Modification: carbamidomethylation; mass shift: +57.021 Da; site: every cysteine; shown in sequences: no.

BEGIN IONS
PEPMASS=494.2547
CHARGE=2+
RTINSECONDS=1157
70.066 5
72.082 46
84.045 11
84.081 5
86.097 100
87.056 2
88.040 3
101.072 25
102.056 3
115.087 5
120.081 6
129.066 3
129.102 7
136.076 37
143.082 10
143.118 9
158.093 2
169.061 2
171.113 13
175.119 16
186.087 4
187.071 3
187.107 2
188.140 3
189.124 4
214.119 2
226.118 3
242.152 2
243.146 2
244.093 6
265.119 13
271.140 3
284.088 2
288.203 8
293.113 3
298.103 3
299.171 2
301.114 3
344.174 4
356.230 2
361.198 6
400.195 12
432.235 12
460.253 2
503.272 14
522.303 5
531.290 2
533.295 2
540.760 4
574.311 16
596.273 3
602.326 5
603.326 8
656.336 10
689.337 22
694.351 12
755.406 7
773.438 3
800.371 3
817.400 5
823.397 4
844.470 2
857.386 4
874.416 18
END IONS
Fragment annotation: 175.119 -> y1 +R, 361.198 -> y2 +W, 432.235 -> y3 +A, 503.272 -> y4 +A, 574.311 -> y5 +A, 689.337 -> y6 +D, 817.400 -> y7 +Q, 874.416 -> y8 +G, 171.113 -> b2 +LG, 299.171 -> b3 +Q, 158.093 -> y1-NH3, 344.174 -> y2-NH3, 800.371 -> y7-NH3, 400.195 -> y7-H2O++, 857.386 -> y8-NH3, 143.118 -> a2, 186.087 -> internal GQ, 187.071 -> internal DA, 244.093 -> internal QD, 301.114 -> internal GQD, 84.045 -> Q-NH3 immonium, 86.097 -> L/I immonium, 88.040 -> D immonium, 101.072 -> Q immonium
Candidate peptides:
* LGQDAAAWR, confident, 99%
Modifications: none
Monoisotopic mass: 986.4934 Da
Precursor mass error: +1.5 ppm
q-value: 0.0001
Protein match: Tetratricopeptide repeat protein (MXAN_5319, Q1D1K3)
Residues: 497-505
Taxon: Myxococcus xanthus
Neutral mass: 986.495 Da
Order not shown by the fragments: none
Probable second peptide in the scan: AAAGIAAGDLR [z=2] - 143.082 -> b2, 214.119 -> b3, 271.140 -> b4, 288.203 -> y2, 460.253 -> y4, 531.290 -> y5, 602.326 -> y6

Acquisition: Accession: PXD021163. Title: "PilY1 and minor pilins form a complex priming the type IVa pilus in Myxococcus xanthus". The origin of the sample is Myxococcus xanthus DK 1622. Sample conditions: strain: DK1622 derivative. Digestion of the proteins employed trypsin. For these measurements the instrument was Q Exactive.